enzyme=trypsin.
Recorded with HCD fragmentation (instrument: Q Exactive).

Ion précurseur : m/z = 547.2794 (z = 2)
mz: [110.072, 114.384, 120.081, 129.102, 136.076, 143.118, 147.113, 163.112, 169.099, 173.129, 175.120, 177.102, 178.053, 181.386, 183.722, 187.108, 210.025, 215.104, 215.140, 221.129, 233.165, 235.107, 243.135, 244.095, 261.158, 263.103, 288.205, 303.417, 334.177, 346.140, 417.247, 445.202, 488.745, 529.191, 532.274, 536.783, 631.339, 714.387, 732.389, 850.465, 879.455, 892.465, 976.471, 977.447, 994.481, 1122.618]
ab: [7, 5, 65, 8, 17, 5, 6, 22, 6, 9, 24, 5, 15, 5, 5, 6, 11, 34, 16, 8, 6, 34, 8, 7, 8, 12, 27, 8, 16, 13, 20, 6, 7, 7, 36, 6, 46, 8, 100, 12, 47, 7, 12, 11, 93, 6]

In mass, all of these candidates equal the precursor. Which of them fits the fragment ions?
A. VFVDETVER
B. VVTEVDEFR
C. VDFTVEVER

Candidate C, VDFTVEVER.

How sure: very strong, 99%
Peak identities:
175.120	y1
532.274	y4
631.339	y5
732.389	y6
879.455	y7
994.481	y8
215.104	b2
714.387	y6-H2O
976.471	y8-H2O
977.447	y8-NH3
488.745	y8-H2O^2
445.202	b4-H2O
187.108	a2
334.177	a3
235.107	internal DF-CO
263.103	internal DF
120.081	Imm-F